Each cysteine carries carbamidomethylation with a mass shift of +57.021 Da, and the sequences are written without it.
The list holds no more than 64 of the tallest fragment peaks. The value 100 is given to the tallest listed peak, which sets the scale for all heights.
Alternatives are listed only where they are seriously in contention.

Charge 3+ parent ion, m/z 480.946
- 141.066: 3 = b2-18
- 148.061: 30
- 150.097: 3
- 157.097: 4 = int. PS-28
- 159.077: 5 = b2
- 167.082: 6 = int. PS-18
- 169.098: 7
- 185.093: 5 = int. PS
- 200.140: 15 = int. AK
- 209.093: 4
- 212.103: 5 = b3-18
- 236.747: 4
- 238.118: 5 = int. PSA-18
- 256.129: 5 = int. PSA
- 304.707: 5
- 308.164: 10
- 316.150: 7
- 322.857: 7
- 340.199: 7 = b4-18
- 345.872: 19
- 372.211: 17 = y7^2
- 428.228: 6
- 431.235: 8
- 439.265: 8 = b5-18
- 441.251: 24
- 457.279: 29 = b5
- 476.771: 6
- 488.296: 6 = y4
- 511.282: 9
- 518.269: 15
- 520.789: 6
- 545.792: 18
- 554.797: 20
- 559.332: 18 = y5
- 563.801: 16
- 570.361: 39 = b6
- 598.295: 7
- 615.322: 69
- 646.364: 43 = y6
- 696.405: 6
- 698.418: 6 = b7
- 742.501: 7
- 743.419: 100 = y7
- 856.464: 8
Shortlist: {"GTAKVLQPSAARNK": "99%"}
PTMs: none
Bond coverage: 7 of 13
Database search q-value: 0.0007
Protein match: Major vault protein (Mvp, Q9EQK5)
Order not shown by the fragments: G1-T2, A3-V5, A11-K14

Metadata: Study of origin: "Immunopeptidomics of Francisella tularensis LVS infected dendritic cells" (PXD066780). No protease was used to prepare these peptides. Instrument | Q Exactive.